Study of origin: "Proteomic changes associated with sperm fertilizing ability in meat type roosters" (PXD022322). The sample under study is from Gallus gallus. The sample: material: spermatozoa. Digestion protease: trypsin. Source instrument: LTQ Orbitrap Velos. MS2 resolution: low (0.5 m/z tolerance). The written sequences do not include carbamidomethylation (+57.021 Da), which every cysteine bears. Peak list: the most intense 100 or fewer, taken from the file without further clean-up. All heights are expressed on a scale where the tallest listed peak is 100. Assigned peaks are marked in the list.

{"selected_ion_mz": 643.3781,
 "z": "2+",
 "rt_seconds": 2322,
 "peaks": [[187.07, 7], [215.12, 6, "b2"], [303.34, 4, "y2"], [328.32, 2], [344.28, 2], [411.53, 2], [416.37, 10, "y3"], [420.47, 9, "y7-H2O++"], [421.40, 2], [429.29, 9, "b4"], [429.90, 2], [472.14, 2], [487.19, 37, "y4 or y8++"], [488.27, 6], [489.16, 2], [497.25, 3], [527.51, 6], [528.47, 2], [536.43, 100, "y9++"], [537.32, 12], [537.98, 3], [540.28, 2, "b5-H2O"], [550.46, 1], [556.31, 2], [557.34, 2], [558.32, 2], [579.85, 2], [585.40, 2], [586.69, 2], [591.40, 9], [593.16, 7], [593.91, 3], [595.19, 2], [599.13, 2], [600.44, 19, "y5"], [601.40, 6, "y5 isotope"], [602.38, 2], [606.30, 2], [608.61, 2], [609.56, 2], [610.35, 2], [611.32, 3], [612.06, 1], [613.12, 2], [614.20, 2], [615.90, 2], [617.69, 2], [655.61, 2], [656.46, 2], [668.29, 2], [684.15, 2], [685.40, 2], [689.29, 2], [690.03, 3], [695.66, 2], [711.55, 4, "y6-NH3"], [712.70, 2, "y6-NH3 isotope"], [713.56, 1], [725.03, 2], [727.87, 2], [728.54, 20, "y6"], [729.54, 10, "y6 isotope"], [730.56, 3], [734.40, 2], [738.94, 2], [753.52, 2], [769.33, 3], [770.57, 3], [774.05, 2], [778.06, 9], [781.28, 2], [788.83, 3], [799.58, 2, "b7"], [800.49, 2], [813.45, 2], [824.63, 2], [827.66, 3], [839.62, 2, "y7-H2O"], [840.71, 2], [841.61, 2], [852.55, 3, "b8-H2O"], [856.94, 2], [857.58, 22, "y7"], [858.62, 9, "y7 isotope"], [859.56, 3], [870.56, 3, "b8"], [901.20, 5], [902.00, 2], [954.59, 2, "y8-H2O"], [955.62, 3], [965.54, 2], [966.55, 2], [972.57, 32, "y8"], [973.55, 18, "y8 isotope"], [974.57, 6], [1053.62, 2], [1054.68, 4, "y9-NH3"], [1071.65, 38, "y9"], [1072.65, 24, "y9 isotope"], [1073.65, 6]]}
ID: TIVDEQLALKR (near certain)
Theoretical neutral mass: 1284.7402 Da | Precursor mass error: +1.2 ppm | Backbone bonds with an ion: 8 of 10 | Observed mass: 1284.742 Da